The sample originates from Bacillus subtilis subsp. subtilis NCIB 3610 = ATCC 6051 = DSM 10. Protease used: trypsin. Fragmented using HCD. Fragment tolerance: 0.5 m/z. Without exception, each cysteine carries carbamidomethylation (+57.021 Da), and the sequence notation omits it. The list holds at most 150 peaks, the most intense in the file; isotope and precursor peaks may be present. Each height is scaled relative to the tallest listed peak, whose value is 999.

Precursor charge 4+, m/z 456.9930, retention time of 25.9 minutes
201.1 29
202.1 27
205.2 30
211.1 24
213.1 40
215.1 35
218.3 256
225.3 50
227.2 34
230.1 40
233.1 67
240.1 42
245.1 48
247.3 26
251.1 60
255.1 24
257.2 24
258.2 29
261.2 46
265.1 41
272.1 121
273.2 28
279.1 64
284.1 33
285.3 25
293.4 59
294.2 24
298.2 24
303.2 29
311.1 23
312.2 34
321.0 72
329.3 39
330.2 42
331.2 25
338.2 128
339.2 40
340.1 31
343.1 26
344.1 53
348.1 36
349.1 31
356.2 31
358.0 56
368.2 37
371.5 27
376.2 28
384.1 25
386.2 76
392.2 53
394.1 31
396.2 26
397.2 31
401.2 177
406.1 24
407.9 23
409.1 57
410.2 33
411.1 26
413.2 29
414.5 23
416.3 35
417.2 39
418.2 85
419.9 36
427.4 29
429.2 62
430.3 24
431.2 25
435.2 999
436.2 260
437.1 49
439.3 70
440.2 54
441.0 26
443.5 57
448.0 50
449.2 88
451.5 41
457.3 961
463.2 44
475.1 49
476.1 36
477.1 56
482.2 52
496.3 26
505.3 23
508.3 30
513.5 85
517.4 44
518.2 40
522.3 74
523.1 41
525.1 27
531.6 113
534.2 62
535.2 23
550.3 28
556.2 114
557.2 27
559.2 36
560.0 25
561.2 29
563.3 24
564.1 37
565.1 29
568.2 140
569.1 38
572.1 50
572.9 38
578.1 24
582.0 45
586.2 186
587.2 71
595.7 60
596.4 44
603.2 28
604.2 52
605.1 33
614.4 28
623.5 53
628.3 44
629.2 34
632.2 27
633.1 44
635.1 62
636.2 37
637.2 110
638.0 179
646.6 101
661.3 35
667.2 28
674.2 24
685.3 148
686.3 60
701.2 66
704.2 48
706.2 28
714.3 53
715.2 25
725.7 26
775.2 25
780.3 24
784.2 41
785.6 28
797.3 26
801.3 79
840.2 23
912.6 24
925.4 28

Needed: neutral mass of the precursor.
1823.943 Da, i.e. (m/z − 1.00728) × 4.

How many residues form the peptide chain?
Residue count: 16.

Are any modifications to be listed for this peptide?
No.

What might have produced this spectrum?
1. KGSLAEKPSYETVPYR (high)

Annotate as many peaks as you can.
  218.3 y3(2+)
  338.2 y2
  386.2 b4
  418.2 y3-17
  435.2 y3
  436.2 y3 iso1
  531.6 b10(2+)
  556.2 y9(2+)
  568.2 b6-18
  569.1 b6-18 iso1
  586.2 b6
  587.2 b6 iso1
  646.6 b12(2+)
  685.3 y11(2+)

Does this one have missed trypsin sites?
The enzyme failed to cut after K1, giving a count of 1.

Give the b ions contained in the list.
b4, b6, b10 and b12.

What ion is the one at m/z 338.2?
m/z 338.2 is due to y2, that is, the last 2 residues (YR), charge 1+.

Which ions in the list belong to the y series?
y2, y3, y9 and y11.